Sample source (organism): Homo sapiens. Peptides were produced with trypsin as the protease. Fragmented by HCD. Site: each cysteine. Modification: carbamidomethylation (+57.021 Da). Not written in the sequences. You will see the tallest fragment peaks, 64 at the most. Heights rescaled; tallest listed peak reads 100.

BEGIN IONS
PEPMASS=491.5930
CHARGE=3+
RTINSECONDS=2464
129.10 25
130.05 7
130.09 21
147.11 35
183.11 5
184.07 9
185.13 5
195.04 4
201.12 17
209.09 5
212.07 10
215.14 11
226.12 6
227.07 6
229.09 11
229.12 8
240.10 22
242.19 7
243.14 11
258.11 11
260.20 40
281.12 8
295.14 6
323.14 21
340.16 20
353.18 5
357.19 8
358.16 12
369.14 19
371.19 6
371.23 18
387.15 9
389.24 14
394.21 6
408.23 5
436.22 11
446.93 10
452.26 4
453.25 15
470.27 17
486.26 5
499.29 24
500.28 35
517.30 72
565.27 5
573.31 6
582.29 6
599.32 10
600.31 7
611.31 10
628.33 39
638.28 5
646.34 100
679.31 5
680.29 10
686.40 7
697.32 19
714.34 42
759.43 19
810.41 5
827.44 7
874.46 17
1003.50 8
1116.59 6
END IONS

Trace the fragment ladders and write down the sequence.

For precursor m/z 491.5930 and charge 3+: neutral mass 1471.757 Da.

From a start of water plus a proton (19.018), the y ions read from the C-terminal end:
y1 147.11: +128.09 = K
y2 260.20: +113.09 = L/I
y3 389.24: +129.04 = E
y4 517.30: +128.06 = Q
y5 646.34: +129.04 = E
y6 759.43: +113.09 = L/I
y7 874.46: +115.03 = D
y8 1003.50: +129.04 = E
y9 1116.59: +113.09 = L/I
MH+ - last y ion: 356.17 = unidentified residues

b fragments, read from the N-terminus, starting with one proton (1.007):
b2 229.09: +228.08 = possibly M + P, or N + N (order not shown)
b3 357.19: +128.10 = K
b4 470.27: +113.08 = L/I
b5 599.32: +129.05 = E
b6 714.34: +115.02 = D

These singly charged ions give only part of the sequence: [228.08 Da]KLEDLEQELK. Each L may be isoleucine.

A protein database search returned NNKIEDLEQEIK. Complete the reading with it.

228.08 = NN (calculated 228.086)
The peptide's calculated mass is 1471.752 Da.

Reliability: firm, 99%
Peak annotations:
129.10	y1-H2O
130.09	y1-NH3
147.11	y1
201.12	int(DL-CO)
212.07	b2-NH3
215.14	int(IE-CO)
229.09	b2
229.12	int(DL)
240.10	int(EQ-H2O)
242.19	y2-H2O
243.14	int(IE)
258.11	int(EQ)
260.20	y2
340.16	b3-NH3
353.18	int(LEQ-H2O)
357.19	b3
358.16	int(IED)
369.14	int(EQE-H2O)
371.19	int(LEQ)
371.23	y3-H2O
387.15	int(EQE)
389.24	y3
452.26	b4-H2O
453.25	b4-NH3
470.27	b4
486.26	int(KIED)
499.29	y4-H2O
500.28	y4-NH3
517.30	y4
582.29	b5-NH3
599.32	b5
628.33	y5-H2O
646.34	y5
697.32	b6-NH3
714.34	b6
759.43	y6
810.41	b7-NH3
874.46	y7
1003.50	y8
1116.59	y9